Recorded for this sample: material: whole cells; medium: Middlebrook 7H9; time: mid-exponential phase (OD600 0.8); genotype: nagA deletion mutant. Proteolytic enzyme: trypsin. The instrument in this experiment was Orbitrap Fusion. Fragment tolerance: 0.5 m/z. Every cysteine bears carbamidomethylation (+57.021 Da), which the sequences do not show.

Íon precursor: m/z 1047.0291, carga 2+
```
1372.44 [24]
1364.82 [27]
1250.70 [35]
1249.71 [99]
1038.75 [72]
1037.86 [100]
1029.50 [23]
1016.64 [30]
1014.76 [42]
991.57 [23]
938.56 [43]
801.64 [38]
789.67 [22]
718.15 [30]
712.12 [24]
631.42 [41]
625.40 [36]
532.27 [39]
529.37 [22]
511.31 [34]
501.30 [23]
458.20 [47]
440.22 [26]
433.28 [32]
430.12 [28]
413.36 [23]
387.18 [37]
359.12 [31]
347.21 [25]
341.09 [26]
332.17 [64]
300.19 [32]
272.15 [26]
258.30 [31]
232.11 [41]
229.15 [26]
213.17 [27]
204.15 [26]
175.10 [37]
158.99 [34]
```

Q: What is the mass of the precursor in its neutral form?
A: M = (m/z − 1.00728) × 2 = 2092.044 Da.

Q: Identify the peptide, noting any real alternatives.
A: SAVEAAEADPDVHAVVVTGAGK - 0.99

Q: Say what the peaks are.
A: 158.99 b2, 204.15 y2, 258.30 b3, 332.17 y4, 387.18 b4, 430.12 a5, 433.28 y5, 440.22 b5-18, 458.20 b5, 501.30 a6, 511.31 b6-18, 529.37 b6, 532.27 y6, 625.40 y13^2+, 631.42 y7, 801.64 y9, 938.56 y10, 1037.86 prec-18^2+, 1249.71 y13, 1250.70 y13 isotope, 1364.82 y14

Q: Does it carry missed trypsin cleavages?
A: Missed cleavages: none.

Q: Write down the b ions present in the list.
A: b2, b3, b4, b5 and b6.

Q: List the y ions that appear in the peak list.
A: y2, y4, y5, y6, y7, y9, y10, y13 and y14.

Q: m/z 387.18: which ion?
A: The ion at m/z 387.18 is b4, corresponding to the first 4 residues (SAVE), charge 1+.